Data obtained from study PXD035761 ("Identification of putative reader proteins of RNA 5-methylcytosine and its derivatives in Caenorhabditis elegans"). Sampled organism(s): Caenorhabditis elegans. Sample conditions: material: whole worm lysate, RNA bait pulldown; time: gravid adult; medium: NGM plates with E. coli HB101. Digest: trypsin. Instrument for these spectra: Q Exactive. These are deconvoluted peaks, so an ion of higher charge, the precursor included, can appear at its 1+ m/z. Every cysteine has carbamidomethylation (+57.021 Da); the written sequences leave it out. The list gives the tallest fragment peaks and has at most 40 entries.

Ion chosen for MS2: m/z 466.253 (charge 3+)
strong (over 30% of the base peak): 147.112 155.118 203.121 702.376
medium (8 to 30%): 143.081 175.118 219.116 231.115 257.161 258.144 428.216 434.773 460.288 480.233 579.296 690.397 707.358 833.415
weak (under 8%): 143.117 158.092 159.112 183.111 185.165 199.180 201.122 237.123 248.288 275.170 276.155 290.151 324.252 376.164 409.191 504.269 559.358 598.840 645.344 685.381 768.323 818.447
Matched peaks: y4 at 460.288 | b4 at 480.233 | b6 at 707.358 | b5 at 579.296 | y1 at 175.118 | y6 at 690.397 | b3 at 409.191 | b5^2 at 290.151 | y7 at 818.447 | y5 at 559.358 | y1-17 at 158.092
Peptide matches:
- RDHAVQMVVVSR, 99%
Mods: none | Chemical formula: C58H101N21O17S | Share of listed intensity explained: 18% | Bond coverage: 7 of 11 | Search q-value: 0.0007 | Species: Caenorhabditis elegans | Order not fixed by the main ion series: R1-H3, V9-S11